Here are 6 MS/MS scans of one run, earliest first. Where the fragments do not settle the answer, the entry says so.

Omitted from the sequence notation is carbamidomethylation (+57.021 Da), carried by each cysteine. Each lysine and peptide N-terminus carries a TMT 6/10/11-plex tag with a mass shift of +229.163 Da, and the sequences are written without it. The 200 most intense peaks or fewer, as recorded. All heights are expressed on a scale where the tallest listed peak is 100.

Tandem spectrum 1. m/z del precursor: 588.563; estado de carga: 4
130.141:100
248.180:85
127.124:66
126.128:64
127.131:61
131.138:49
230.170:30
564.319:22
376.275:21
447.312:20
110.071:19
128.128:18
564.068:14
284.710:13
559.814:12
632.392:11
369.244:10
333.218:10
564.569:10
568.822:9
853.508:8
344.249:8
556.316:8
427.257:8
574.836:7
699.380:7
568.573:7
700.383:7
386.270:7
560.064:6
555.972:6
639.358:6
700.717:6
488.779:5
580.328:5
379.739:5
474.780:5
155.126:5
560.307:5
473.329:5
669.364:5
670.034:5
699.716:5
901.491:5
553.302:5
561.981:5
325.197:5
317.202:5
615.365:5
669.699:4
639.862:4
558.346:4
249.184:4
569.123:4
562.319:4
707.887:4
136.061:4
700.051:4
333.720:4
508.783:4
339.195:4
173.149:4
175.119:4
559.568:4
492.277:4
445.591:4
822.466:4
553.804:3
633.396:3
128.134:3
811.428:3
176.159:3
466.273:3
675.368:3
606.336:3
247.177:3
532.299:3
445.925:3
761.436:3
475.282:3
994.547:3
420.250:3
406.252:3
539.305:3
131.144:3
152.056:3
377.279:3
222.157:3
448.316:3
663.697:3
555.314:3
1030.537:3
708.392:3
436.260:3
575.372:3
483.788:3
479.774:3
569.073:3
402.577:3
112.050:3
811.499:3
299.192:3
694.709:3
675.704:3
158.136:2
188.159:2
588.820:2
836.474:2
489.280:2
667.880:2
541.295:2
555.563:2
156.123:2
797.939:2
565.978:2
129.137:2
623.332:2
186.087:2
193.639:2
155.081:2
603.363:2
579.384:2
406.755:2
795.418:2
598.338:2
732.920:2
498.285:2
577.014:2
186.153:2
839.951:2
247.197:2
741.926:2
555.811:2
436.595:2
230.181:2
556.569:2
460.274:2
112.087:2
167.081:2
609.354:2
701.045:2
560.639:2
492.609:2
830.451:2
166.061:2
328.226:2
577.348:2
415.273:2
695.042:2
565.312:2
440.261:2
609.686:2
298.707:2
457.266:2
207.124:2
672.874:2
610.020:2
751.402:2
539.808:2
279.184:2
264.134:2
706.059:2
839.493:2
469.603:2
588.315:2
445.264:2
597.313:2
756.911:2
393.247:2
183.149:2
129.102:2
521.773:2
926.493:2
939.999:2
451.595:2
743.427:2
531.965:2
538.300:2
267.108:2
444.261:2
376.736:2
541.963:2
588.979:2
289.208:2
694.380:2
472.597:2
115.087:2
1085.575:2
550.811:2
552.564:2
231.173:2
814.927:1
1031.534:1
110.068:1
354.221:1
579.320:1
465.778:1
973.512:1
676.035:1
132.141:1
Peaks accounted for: -
Matches: no reliable match
Observed mass: 2350.223 Da

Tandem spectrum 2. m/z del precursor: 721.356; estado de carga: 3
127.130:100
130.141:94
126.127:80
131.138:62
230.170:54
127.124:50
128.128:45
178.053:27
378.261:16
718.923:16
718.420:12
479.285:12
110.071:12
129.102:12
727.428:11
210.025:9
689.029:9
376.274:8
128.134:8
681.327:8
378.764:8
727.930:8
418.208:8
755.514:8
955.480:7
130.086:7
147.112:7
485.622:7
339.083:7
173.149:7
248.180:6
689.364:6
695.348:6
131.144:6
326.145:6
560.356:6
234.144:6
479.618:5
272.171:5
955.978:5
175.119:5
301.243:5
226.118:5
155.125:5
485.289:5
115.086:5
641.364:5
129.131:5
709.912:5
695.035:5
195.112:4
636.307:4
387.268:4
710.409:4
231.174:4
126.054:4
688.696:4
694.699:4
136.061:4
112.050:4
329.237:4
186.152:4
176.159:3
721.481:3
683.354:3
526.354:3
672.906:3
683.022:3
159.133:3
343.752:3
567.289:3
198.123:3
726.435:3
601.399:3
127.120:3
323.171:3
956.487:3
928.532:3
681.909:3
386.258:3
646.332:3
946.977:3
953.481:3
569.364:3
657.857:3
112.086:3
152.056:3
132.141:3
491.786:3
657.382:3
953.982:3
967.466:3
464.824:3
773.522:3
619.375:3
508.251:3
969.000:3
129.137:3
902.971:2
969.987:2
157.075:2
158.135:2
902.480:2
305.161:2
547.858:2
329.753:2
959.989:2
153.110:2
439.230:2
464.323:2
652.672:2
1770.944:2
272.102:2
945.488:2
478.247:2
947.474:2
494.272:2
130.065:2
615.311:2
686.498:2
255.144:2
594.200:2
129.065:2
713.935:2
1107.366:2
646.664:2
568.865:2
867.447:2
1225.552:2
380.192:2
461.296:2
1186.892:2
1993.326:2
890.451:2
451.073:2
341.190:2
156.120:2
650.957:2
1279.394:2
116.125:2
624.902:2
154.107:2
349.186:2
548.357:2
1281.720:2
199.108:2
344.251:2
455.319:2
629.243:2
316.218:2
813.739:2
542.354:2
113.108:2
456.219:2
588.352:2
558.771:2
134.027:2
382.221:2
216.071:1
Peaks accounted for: -
Matches: none found
Observed mass: 2161.046 Da

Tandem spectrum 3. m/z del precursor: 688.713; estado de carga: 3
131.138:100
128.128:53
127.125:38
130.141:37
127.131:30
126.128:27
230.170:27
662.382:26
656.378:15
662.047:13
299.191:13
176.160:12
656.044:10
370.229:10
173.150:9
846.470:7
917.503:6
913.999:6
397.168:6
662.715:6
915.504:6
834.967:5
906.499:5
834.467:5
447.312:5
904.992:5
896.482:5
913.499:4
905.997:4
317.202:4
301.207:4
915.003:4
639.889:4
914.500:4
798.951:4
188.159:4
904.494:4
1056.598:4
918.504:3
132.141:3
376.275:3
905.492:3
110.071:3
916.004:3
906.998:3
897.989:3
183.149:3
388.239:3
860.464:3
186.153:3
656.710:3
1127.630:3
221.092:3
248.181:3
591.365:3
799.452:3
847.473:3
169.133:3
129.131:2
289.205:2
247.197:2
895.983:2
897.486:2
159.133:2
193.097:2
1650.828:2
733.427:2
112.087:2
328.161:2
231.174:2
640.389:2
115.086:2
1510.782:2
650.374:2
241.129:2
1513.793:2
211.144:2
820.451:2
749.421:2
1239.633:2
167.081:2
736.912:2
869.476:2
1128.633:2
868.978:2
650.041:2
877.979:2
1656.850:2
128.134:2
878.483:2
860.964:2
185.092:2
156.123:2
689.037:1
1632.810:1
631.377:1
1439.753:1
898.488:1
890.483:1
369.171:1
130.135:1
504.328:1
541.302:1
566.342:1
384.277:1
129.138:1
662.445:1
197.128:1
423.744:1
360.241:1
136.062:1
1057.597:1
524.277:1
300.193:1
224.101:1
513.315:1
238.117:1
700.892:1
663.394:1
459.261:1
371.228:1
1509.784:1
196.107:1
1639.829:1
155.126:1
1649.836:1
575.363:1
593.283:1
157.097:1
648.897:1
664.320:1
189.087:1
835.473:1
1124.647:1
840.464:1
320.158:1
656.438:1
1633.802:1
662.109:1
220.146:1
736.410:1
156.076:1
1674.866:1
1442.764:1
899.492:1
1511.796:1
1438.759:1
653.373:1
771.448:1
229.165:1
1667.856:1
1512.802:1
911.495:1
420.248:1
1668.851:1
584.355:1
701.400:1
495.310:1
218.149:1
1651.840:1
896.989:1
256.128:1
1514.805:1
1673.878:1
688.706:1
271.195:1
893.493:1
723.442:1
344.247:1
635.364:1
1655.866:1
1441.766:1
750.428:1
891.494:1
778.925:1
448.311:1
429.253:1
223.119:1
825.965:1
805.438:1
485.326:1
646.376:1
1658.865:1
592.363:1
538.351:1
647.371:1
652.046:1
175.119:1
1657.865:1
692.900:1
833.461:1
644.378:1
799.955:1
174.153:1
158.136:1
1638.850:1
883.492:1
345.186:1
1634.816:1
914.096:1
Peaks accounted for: -
Matches: no peptide assigned
Observed mass: 2063.117 Da

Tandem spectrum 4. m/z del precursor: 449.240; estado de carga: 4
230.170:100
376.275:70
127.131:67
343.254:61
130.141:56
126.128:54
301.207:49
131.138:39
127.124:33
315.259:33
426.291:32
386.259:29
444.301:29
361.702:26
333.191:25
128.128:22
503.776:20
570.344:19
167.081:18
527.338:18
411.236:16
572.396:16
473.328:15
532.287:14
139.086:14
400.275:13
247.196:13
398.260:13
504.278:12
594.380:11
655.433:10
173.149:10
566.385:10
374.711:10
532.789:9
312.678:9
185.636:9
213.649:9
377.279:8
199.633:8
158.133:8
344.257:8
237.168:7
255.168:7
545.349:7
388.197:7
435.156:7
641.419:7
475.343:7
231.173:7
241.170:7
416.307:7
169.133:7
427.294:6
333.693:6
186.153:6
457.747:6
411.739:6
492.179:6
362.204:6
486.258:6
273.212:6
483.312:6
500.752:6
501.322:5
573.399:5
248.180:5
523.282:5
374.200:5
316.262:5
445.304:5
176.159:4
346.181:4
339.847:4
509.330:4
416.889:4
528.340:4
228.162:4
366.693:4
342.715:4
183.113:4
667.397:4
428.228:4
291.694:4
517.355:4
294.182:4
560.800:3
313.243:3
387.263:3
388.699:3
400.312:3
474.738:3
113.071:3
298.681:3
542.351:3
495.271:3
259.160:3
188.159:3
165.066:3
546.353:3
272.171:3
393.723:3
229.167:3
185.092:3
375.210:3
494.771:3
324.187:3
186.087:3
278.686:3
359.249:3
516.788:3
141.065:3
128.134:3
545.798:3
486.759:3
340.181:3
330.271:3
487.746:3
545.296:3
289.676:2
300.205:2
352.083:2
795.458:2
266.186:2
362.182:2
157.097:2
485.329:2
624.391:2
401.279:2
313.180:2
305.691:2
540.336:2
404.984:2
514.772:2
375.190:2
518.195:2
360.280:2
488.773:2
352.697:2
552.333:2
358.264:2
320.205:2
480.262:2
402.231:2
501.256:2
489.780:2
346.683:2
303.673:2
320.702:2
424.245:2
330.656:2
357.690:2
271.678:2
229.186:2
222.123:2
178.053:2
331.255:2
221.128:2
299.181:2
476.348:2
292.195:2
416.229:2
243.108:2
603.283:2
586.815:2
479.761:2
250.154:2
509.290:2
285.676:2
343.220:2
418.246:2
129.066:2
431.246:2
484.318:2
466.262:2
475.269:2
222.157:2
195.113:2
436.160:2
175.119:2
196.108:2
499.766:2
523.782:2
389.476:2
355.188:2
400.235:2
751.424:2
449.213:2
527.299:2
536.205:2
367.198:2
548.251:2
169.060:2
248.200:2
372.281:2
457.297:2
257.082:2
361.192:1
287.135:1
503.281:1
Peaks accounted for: -
Matches: unknown
Observed mass: 1792.931 Da

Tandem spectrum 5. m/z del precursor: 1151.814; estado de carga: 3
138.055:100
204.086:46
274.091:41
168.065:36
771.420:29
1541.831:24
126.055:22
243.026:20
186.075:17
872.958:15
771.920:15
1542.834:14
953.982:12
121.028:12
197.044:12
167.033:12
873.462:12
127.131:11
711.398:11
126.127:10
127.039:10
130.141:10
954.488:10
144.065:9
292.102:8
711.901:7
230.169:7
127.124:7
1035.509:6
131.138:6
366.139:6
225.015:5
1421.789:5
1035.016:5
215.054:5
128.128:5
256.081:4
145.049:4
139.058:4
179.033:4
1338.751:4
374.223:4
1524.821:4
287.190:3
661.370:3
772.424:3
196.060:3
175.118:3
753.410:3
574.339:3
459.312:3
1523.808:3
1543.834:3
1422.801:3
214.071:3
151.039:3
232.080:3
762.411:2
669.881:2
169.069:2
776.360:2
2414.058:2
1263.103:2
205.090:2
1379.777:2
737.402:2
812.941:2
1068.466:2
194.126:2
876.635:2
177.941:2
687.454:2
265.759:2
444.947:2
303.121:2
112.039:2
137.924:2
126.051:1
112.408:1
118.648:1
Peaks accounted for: -
Matches: no reliable match
Observed mass: 3452.420 Da

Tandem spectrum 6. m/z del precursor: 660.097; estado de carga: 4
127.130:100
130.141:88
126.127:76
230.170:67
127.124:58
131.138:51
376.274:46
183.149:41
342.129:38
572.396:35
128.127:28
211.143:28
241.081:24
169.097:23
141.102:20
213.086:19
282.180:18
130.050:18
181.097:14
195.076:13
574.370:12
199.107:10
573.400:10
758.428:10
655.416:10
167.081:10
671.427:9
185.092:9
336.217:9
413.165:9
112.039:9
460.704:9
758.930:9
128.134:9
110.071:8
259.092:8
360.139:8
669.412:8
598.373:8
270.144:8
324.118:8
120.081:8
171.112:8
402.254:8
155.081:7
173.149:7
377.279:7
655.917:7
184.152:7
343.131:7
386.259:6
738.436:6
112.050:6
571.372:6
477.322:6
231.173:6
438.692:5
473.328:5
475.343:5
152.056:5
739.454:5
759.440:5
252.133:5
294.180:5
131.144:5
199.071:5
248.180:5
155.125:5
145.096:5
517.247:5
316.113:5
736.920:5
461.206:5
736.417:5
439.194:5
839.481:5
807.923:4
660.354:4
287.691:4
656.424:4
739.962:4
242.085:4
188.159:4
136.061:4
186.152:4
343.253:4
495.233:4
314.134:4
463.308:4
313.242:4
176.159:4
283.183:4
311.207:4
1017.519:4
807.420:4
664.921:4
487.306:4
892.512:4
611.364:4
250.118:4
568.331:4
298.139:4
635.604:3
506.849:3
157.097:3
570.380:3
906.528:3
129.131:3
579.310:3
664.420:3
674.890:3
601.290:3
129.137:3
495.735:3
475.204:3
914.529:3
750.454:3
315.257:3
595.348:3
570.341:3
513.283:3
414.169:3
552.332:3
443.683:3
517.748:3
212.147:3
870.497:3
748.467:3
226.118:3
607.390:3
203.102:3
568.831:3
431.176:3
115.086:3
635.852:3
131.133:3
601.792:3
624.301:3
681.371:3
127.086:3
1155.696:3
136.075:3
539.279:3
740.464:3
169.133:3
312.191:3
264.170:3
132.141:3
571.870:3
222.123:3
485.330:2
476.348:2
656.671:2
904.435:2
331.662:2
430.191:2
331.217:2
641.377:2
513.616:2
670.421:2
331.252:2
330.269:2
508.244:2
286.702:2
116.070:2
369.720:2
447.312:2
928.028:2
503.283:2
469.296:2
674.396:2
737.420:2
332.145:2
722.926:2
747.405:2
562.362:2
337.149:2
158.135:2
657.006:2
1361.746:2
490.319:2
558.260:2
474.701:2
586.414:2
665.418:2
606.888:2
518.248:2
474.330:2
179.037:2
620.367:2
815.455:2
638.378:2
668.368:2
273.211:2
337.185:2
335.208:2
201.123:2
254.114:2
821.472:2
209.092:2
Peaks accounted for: -
Matches: unidentified
Observed mass: 2636.359 Da

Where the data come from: The sample was sourced from Homo sapiens. The study asks how pancreatic cancer cells adapt to pharmacologic inhibition of the amino acid transporter LAT1. MIA PaCa-2 cells were treated with the LAT1 inhibitor JPH203, and a second experiment combined it with the AKT inhibitor MK-2206. Each experiment is one TMT-multiplexed set: the phosphoproteomics set was enriched by IMAC and run as several fractions, and the combination set was run as two runs. Proteolytic enzyme: trypsin. Instrument = Q Exactive.